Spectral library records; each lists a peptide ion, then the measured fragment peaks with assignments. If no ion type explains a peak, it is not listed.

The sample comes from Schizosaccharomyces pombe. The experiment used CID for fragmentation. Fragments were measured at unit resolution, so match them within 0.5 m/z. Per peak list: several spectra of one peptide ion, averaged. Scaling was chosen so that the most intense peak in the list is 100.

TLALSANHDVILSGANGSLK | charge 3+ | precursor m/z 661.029
646.30[100.0%] (y7)
733.30[79.8%] (y8)
624.80[78.6%] (b12^2+)
568.40[36.6%] (b11^2+)
647.40[30.5%] (y7 isotope)
1135.60[30.0%] (b11)
589.40[26.7%] (y6)
734.40[22.7%] (y8 isotope)
846.40[22.6%] (y9)
668.60[16.6%] (b13^2+)
884.00[14.9%] (y18^2+)
512.00[14.6%] (b10^2+)
423.90[13.0%] (y9^2+)
697.10[11.5%] (b14^2+)
518.30[11.0%] (y5)
1136.60[9.2%] (b11 isotope)
918.10[9.1%] (b19^2+)
861.40[9.1%] (b18^2+)
848.50[9.0%] (y17^2+)
959.60[8.8%] (y10)
847.50[8.7%] (y9 isotope)
590.40[8.5%] (y6 isotope)
828.40[7.7%] (y9-18)
480.40[6.4%] (y10^2+)
716.30[6.4%] (y8-17)
Confidence: high, 99%

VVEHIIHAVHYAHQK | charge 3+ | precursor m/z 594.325
792.30[100.0%] (y13^2+)
783.30[65.7%] (y6)
727.60[65.1%] (y12^2+)
561.60[41.5%] (y14^3+)
545.90[40.6%] (y9^2+)
659.00[40.1%] (y11^2+)
646.30[30.4%] (y5)
818.30[30.1%] (b14^2+)
568.40[23.8%] (b10^2+)
450.40[20.1%] (b8^2+)
754.20[18.7%] (b13^2+)
685.70[18.7%] (b12^2+)
784.30[13.9%] (y6 isotope)
500.00[13.8%] (b9^2+)
415.00[13.7%] (b7^2+)
998.70[13.1%] (b9)
691.30[11.9%] (b6)
841.60[10.9%] (y14^2+)
882.50[9.5%] (y7)
483.30[9.3%] (y4)
999.70[9.0%] (b9 isotope)
477.50[8.7%] (y8^2+)
412.30[8.1%] (y3)
899.60[6.7%] (b8)
Confidence: high, 99%